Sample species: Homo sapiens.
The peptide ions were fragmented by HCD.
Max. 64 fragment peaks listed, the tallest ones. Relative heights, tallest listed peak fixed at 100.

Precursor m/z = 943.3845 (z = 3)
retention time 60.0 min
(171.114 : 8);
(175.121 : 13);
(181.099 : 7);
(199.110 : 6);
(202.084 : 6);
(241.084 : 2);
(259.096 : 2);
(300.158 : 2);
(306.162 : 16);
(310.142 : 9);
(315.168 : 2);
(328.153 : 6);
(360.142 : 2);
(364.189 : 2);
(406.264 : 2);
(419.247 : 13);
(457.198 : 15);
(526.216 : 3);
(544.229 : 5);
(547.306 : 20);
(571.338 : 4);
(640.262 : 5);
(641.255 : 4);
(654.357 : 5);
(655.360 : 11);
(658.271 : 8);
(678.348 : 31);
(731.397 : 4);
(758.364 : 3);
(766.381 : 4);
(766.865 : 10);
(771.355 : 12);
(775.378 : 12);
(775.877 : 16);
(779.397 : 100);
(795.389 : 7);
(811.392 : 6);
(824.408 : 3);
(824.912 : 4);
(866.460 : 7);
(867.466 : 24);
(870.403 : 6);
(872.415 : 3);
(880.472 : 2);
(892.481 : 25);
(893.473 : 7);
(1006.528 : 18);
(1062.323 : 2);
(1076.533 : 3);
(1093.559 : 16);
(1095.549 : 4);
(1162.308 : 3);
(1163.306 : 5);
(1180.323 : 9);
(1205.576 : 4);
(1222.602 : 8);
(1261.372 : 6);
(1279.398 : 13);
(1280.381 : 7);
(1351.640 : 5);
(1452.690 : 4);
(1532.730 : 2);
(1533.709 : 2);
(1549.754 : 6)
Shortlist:
* (+42.01)-C(+57.02)C(+57.02)NDEGLEC(+57.02)VPTEESNITMQIMR	90%
Molecular formula: C111H182N32O44S5
Intensity explained: 70%
From protein: Vascular endothelial growth factor A, long form (VEGFA, P15692)
Location: 266-288
Protein's organism: Homo sapiens
Matched peaks:
(171.114 : 8) "int GL";
(175.121 : 13) "y_1";
(181.099 : 7) "int PT-H2O";
(199.110 : 6) "int PT";
(202.084 : 6) "int SN";
(241.084 : 2) "int EE-H2O";
(259.096 : 2) "int EE";
(300.158 : 2) "int EGL";
(306.162 : 16) "y_2";
(310.142 : 9) "int PTE-H2O";
(315.168 : 2) "int SNI";
(328.153 : 6) "int PTE";
(360.142 : 2) "int TEE";
(364.189 : 2) "n/a";
(406.264 : 2) "n/a";
(419.247 : 13) "y_3";
(457.198 : 15) "int PTEE";
(526.216 : 3) "n/a";
(544.229 : 5) "int PTEES";
(547.306 : 20) "y_4";
(571.338 : 4) "n/a";
(640.262 : 5) "n/a";
(641.255 : 4) "n/a";
(654.357 : 5) "n/a";
(655.360 : 11) "n/a";
(658.271 : 8) "int PTEESN";
(678.348 : 31) "y_5";
(731.397 : 4) "n/a";
(758.364 : 3) "n/a";
(766.381 : 4) "n/a";
(766.865 : 10) "y_13-NH3++";
(771.355 : 12) "n/a";
(775.378 : 12) "y_13++";
(775.877 : 16) "y_13++ isotope";
(779.397 : 100) "y_6";
(795.389 : 7) "n/a";
(811.392 : 6) "n/a";
(824.408 : 3) "n/a";
(824.912 : 4) "y_14++";
(866.460 : 7) "n/a";
(867.466 : 24) "n/a";
(870.403 : 6) "n/a";
(872.415 : 3) "n/a";
(880.472 : 2) "n/a";
(892.481 : 25) "y_7";
(893.473 : 7) "n/a";
(1006.528 : 18) "y_8";
(1062.323 : 2) "n/a";
(1076.533 : 3) "y_9-NH3";
(1093.559 : 16) "y_9";
(1095.549 : 4) "n/a";
(1162.308 : 3) "n/a";
(1163.306 : 5) "n/a";
(1180.323 : 9) "n/a";
(1205.576 : 4) "y_10-NH3";
(1222.602 : 8) "y_10";
(1261.372 : 6) "n/a";
(1279.398 : 13) "n/a";
(1280.381 : 7) "n/a";
(1351.640 : 5) "y_11";
(1452.690 : 4) "y_12";
(1532.730 : 2) "y_13-NH3";
(1533.709 : 2) "n/a";
(1549.754 : 6) "y_13"